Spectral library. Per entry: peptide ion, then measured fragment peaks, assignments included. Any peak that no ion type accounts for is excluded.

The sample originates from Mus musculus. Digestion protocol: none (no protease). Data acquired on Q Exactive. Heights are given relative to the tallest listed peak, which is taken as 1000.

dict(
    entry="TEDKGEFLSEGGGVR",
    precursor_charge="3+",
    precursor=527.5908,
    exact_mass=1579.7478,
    mz_array=[102.06, 120.08, 175.12, 189.09, 201.12, 203.10, 217.08, 231.10, 244.13, 331.20, 388.23, 445.25, 556.28, 574.29, 643.31, 660.28, 661.33, 774.41, 779.36, 789.34, 807.35, 892.44, 920.44, 1350.65],
    intensity_array=[197, 535, 106, 127, 42, 147, 116, 103, 42, 42, 138, 885, 74, 429, 104, 83, 1000, 78, 161, 57, 411, 100, 58, 91],
    ann=["imm(E)", "imm(F)", "y1", "SE-CO internal", "LS internal", "a2", "SE internal", "b2", "DK internal", "y3", "y4", "y5", "y6-H2O", "y6", "y7-H2O", "b6", "y7", "y8", "a7", "b7-H2O", "b7", "a8", "b8", "y13"]
)
Reliability: 0.99

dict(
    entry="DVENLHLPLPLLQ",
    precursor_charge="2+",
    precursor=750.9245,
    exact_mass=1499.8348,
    mz_array=[101.07, 102.06, 110.07, 130.05, 147.08, 183.15, 187.11, 211.14, 215.10, 242.15, 243.13, 244.09, 251.15, 260.16, 324.23, 458.19, 461.28, 470.30, 478.28, 494.23, 534.36, 554.24, 571.27, 680.34, 680.43, 691.30, 708.33, 793.41, 803.40, 804.39, 821.41, 918.46, 1003.55, 1013.54, 1014.53, 1031.55, 1100.61, 1128.60, 1213.69, 1224.66, 1241.69, 1326.77, 1354.77],
    intensity_array=[39, 38, 109, 340, 786, 140, 112, 262, 59, 25, 76, 19, 42, 576, 164, 44, 47, 445, 26, 19, 27, 18, 110, 122, 28, 24, 488, 138, 48, 76, 971, 173, 130, 22, 44, 1000, 66, 475, 97, 19, 628, 34, 263],
    ann=["imm(Q)", "imm(E)", "imm(H)", "y1-NH3", "y1", "LP-CO internal", "a2", "LP internal", "b2", "y2-H2O", "y2-NH3", "EN internal", "LH internal", "y2", "LPL internal", "b4", "LHLP internal", "y4", "NLHL internal", "ENLH internal", "PLPLL internal", "b5-NH3", "b5", "a6", "y6", "b6-NH3", "b6", "a7", "b7-H2O", "b7-NH3", "b7", "b8", "a9", "b9-H2O", "b9-NH3", "b9", "a10", "b10", "a11", "b11-NH3", "b11", "a12", "b12"]
)
Reliability: 0.99

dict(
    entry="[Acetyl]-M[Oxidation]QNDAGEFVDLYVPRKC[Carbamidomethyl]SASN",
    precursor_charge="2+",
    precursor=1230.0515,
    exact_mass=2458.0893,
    mz_array=[101.07, 190.05, 318.11, 358.13, 429.17, 432.16, 483.18, 530.16, 547.18, 554.21, 618.22, 658.21, 675.24, 740.28, 804.28, 902.42, 919.44, 951.35, 1001.47, 1018.51, 1181.56, 1277.62, 1294.65, 1409.69, 1508.74, 1655.81, 1895.90, 1912.92, 2459.10],
    intensity_array=[32, 64, 26, 102, 32, 22, 39, 21, 141, 47, 132, 24, 47, 34, 92, 122, 408, 55, 61, 155, 88, 59, 165, 101, 92, 96, 31, 125, 1000],
    ann=["imm(Q)", "b1", "b2", "QND internal", "QNDA internal", "b3", "b4-CH4SO", "b4-NH3", "b4", "b5-CH4SO", "b5", "b6-NH3", "b6", "b7-CH4SO", "b7", "y8-NH3", "y8", "b8", "y9-NH3", "y9", "y10", "y11-NH3", "y11", "y12", "y13", "y14", "y17-NH3", "y17", "p"]
)
Reliability: 0.99